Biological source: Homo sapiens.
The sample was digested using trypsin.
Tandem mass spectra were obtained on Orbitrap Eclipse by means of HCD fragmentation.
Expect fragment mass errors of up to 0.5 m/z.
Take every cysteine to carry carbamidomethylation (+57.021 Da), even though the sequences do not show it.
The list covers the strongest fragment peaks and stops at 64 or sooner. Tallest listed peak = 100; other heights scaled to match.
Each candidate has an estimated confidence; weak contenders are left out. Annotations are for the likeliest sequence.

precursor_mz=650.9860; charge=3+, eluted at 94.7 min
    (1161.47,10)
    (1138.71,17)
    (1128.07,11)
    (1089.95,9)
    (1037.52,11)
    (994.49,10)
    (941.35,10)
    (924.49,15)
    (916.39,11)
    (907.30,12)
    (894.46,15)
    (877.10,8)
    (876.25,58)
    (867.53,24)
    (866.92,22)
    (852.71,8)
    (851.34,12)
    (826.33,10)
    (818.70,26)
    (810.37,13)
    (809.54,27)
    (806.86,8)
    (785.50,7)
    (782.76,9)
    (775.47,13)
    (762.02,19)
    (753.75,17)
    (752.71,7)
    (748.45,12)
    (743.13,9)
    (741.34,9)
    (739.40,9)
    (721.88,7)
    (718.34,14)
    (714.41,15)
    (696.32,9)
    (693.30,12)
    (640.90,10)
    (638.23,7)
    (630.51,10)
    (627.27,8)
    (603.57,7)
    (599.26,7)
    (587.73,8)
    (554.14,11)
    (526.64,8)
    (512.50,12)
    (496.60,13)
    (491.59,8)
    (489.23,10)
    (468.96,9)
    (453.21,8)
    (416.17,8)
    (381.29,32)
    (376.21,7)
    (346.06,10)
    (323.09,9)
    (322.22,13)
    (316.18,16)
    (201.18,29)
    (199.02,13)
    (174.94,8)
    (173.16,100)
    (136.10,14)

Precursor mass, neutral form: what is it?
Subtract 1.00728 from the m/z and multiply the result by 3: 1949.936 Da.

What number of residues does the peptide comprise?
A total of 17 residues.

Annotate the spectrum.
[(136.10, "imm Y"), (173.16, "a2"), (201.18, "b2"), (316.18, "b3"), (381.29, "y3"), (638.23, "y11²⁺"), (718.34, "y12²⁺"), (739.40, "y6"), (762.02, "y13²⁺"), (785.50, "a7"), (818.70, "y14²⁺"), (876.25, "y15²⁺"), (924.49, "y8"), (1037.52, "y9"), (1138.71, "y10")]

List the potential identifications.
SLDLSCHTLNAINMAYK (99%)

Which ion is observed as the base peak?
Assignment for m/z 173.16: a2, i.e. the first 2 residues (SL), charge 1+, minus CO.